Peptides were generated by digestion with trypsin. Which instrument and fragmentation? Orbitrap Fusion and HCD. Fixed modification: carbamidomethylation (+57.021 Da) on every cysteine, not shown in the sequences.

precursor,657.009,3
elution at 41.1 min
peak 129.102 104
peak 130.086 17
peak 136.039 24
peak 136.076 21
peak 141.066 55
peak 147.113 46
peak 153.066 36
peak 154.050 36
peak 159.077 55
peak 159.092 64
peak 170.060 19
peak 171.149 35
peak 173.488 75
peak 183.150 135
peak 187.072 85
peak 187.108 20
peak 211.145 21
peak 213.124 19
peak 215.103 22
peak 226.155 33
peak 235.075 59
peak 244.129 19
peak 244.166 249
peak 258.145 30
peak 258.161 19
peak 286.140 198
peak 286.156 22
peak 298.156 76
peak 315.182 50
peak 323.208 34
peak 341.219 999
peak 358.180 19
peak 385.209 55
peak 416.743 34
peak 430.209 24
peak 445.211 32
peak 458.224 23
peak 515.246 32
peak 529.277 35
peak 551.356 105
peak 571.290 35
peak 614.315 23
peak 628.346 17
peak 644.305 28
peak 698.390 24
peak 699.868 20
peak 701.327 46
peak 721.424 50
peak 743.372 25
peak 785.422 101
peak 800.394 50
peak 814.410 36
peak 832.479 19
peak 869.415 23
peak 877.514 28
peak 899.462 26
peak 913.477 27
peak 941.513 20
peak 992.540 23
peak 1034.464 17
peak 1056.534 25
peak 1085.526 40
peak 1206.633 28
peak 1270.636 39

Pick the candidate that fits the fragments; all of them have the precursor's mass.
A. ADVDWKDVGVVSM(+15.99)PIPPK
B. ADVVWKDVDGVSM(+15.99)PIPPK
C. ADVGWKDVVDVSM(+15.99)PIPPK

Answer: B

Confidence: 99%
Labelled peaks:
m/z 129.102: y1-H2O
m/z 130.086: y1-NH3
m/z 147.113: y1
m/z 159.077: a2
m/z 159.092: imm. W
m/z 183.150: internal PI-CO
m/z 187.072: b2
m/z 187.108: internal VS
m/z 211.145: internal PI
m/z 215.103: internal DV
m/z 226.155: y2-H2O
m/z 235.075: internal SM(+15.99)
m/z 244.129: internal KD
m/z 244.166: y2
m/z 258.145: a3
m/z 258.161: internal VW-CO
m/z 286.140: b3
m/z 286.156: internal VW
m/z 315.182: internal WK
m/z 323.208: y3-H2O
m/z 341.219: y3
m/z 358.180: internal M(+15.99)PI
m/z 385.209: b4
m/z 430.209: internal WKD
m/z 445.211: internal SM(+15.99)PI
m/z 458.224: internal KDVD
m/z 529.277: internal VWKD
m/z 551.356: y5
m/z 571.290: b5
m/z 698.390: y6
m/z 699.868: y13++
m/z 701.327: b13-NH3++
m/z 721.424: y7-CH4SO
m/z 785.422: y7
m/z 814.410: b7
m/z 877.514: y9-CH4SO
m/z 913.477: b8
m/z 941.513: y9
m/z 992.540: y10-CH4SO
m/z 1056.534: y10
m/z 1085.526: b10
m/z 1206.633: y12-CH4SO
m/z 1270.636: y12